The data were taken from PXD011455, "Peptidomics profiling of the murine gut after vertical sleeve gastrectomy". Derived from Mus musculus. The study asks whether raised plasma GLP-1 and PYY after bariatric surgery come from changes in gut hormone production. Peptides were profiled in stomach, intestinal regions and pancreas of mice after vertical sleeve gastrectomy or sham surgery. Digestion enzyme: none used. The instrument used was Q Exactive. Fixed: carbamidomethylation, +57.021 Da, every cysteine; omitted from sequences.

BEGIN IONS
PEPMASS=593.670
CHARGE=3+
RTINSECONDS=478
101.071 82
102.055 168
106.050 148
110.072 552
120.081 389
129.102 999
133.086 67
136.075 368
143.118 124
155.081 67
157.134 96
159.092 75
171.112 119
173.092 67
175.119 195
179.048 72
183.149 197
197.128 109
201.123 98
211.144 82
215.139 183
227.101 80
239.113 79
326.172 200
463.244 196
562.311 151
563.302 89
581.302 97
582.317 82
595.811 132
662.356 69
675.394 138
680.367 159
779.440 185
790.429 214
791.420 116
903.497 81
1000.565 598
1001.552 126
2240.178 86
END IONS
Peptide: GLTHTAVVPLDLVKCR - 99%
Formula: C78H135N23O22S | Bonds covered: 10 of 15 | From protein: Solute carrier family 25 member 3 (Slc25a3, Q8VEM8) | Organism: Mus musculus | Precursor neutral mass: 1777.988 Da
Annotation: 110.072 is immonium H, 143.118 is a2, 155.081 is internal TA-H2O, 171.112 is b2, 173.092 is internal TA, 175.119 is y1, 183.149 is internal PL-CO, 197.128 is internal VP, 211.144 is internal PL, 215.139 is internal LT, 239.113 is internal TH, 326.172 is internal PLD, 463.244 is y3, 562.311 is y4, 581.302 is b6, 662.356 is b7-H2O, 675.394 is y5, 680.367 is b7, 779.440 is b8, 790.429 is y6, 903.497 is y7, 1000.565 is y8